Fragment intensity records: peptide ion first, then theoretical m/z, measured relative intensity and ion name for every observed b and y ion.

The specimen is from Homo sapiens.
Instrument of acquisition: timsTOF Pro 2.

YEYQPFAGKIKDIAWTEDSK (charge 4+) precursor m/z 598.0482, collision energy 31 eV
234.145	55	y2
293.113	55	b2
478.214	19	y4
579.262	78	y5
584.235	70	b4
596.796	11	y10++
681.288	44	b5
745.896	65	y13++
765.341	52	y6
781.415	40	y14++
836.378	40	y7
854.949	65	y15++
903.475	100	y16++
949.463	47	y8
1192.584	34	y10
1305.668	23	y11

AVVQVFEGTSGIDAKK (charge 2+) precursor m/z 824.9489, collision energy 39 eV
270.181	62	b3
346.245	62	y3
398.240	75	b4
461.272	72	y4
497.308	100	b5
574.356	67	y5
631.377	46	y6
644.377	55	b6
718.409	38	y7
773.419	76	b7
819.457	48	y8
830.441	28	b8
876.479	62	y9
1005.521	38	y10
1152.589	72	y11
1188.626	45	b12
1251.658	45	y12
1303.653	65	b13
1374.690	67	b14
1379.717	40	y13

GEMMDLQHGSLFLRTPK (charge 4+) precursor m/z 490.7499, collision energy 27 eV
318.112	36	b3
381.237	77	y6++
501.314	32	y4
509.806	68	y9++
578.335	5	y10++
614.398	58	y5
642.365	100	y11++
698.907	34	y12++
756.420	64	y13++
761.467	37	y6
821.940	27	y14++
1018.604	38	y9
1155.663	19	y10

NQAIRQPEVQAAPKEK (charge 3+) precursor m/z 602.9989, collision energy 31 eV
314.146	67	b3
386.222	89	y7++
404.250	21	y3
435.756	83	y8++
469.246	66	b8++
501.303	39	y4
548.803	70	y10++
572.340	47	y5
582.810	71	b10++
583.331	69	b5
643.377	69	y6
690.883	65	y12++
711.390	62	b6
747.425	30	y13++
771.436	97	y7
782.944	100	y14++
870.504	26	y8
937.485	26	b8
1036.553	39	b9
1096.600	43	y10
1164.612	28	b10
1380.759	26	y12

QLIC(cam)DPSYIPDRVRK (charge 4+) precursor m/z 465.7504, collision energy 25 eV
355.234	19	b3
385.735	84	y6++
442.277	53	y7++
523.809	66	y8++
567.325	100	y9++
615.851	58	y10++
630.292	52	b5
770.463	11	y6

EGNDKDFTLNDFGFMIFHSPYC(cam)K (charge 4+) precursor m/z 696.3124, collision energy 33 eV
307.143	11	y2
416.141	20	b4
470.207	46	y3
526.255	33	y8++
544.236	56	b5
567.260	30	y4
591.775	63	y9++
625.270	43	b11++
654.292	79	y5
659.263	21	b6
665.310	28	y10++
693.820	53	y11++
767.354	59	y12++
791.350	72	y6
806.332	22	b7
824.868	56	y13++
881.889	50	y14++
907.379	43	b8
938.419	100	y7
938.431	62	y15++
1020.463	31	b9
1051.503	35	y8
1062.490	34	y17++
1134.506	26	b10
1182.543	43	y9
1249.533	26	b11
1386.633	24	y11

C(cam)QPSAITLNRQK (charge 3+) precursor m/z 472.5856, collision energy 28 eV
289.096	56	b2
431.272	28	y3
472.288	100	y8++
545.315	40	y4
564.330	50	y10++
658.399	27	y5
759.447	18	y6
872.531	31	y7
943.568	32	y8
1030.600	30	y9

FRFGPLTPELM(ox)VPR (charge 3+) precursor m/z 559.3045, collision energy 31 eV
316.183	67	y5++
508.267	50	b4
518.276	100	y4
523.277	78	b9++
536.297	27	y9++
579.819	50	b10++
613.334	6	y11++
631.360	91	y5
718.404	63	b6
751.397	63	b13++
760.402	43	y6
857.455	10	y7
958.503	45	y8
1045.547	37	b9
1158.631	26	b10

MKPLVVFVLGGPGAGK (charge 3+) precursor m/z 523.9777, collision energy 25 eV
328.690	72	y8++
332.193	52	y4
378.224	100	y9++
408.246	57	b7++
429.246	63	y5
457.780	89	b8++
486.267	50	y6
543.289	78	y7
569.348	60	b5
656.373	69	y8
668.416	60	b6
755.441	61	y9
815.485	57	b7
902.509	19	y10
914.553	41	b8